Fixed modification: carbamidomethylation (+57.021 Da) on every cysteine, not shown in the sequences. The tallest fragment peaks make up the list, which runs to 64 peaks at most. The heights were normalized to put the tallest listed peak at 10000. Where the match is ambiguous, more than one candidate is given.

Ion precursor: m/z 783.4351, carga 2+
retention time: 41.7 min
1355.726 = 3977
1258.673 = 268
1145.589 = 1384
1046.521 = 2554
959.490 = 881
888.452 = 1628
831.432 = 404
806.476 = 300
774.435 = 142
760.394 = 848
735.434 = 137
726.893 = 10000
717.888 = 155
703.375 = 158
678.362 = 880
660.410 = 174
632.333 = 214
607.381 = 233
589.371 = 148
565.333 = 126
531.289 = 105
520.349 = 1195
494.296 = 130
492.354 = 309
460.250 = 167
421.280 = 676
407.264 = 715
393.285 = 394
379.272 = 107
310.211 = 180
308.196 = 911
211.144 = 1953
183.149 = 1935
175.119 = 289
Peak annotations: 175.119 is y1, 183.149 is a2, 211.144 is b2, 308.196 is b3, 310.211 is internal-PIV, 393.285 is a4, 407.264 is internal-PPIV, 421.280 is b4, 460.250 is y4, 492.354 is a5, 494.296 is internal-PPIVS, 520.349 is b5, 531.289 is y5, 565.333 is internal-PPIVSA, 589.371 is b6-H2O, 607.381 is b6, 632.333 is y6, 660.410 is b7-H2O, 678.362 is y15++, 703.375 is y7, 717.888 is y16-H2O++, 726.893 is y16++, 735.434 is b8, 760.394 is y8, 774.435 is prec-H2O++, 806.476 is b9, 831.432 is y9, 888.452 is y10, 959.490 is y11, 1046.521 is y12, 1145.589 is y13, 1258.673 is y14, 1355.726 is y15
Best hit: LPPIVSAGAGATAGLDR (firm)
Monoisotopic mass: 1564.8573 Da; Bonds covered: 14 of 16; Measured neutral mass: 1564.856 Da

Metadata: Experimental condition: run type: standard. Fragmentation used: HCD. These are synthetic peptides, not a digest.